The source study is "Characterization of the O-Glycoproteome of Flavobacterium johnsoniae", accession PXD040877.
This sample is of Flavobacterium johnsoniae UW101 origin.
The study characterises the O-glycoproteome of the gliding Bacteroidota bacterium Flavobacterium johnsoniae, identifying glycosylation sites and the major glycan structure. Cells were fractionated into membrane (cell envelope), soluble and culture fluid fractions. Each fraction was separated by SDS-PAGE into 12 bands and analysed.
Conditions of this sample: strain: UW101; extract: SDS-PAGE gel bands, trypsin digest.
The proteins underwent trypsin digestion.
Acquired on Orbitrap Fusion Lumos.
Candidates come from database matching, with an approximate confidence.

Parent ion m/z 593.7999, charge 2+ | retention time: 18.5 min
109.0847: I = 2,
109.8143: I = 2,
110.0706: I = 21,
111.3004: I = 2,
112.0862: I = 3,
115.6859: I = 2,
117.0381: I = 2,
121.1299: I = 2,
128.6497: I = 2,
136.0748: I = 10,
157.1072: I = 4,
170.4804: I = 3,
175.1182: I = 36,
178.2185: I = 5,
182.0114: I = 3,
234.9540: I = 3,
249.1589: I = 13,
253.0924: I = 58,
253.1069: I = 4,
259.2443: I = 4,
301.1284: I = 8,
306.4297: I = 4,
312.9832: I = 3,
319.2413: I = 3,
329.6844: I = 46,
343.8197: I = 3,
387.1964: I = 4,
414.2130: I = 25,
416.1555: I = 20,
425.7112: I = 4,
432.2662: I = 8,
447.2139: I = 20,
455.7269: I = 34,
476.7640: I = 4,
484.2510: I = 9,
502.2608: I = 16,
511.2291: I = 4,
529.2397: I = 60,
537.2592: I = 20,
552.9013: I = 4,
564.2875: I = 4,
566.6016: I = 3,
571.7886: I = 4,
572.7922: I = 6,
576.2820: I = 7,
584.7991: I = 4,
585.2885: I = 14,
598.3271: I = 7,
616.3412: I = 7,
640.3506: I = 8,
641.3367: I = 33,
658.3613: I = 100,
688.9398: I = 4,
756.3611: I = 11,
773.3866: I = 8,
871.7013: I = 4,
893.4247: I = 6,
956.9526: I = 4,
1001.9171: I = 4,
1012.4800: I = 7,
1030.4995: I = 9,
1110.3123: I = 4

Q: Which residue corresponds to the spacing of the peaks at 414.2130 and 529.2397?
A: It works out to 115.0267, which fits aspartate (D) (residue mass 115.0269).

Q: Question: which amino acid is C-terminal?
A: R (arginine).

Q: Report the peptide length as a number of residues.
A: Number of residues: 9.

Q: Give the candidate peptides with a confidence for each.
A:
- IYHDPETRR (confident, 99%)

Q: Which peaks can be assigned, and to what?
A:
mz,ion
175.1182,y1
432.2662,y3
658.3613,y5
329.6844,y5++
773.3866,y6
387.1964,y6++
455.7269,y7++
537.2592,y8++
414.2130,b3
529.2397,b4
1012.4800,b8
157.1072,y1-H2O
640.3506,y5-H2O
641.3367,y5-NH3
756.3611,y6-NH3
893.4247,y7-NH3
447.2139,y7-NH3++
511.2291,b4-H2O
249.1589,a2
584.7991,p-H2O++
585.2885,p-NH3++
253.0924,internal HD
301.1284,internal YH
416.1555,internal YHD
484.2510,internal PETR
110.0706,H immonium
112.0862,R-NH3 immonium
136.0748,Y immonium

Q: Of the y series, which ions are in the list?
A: y1, y3, y5, y6, y7 and y8.

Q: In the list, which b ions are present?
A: b3, b4 and b8.

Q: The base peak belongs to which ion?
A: The signal at m/z 658.3613 is annotated y5: the last 5 residues (PETRR), charge 1+.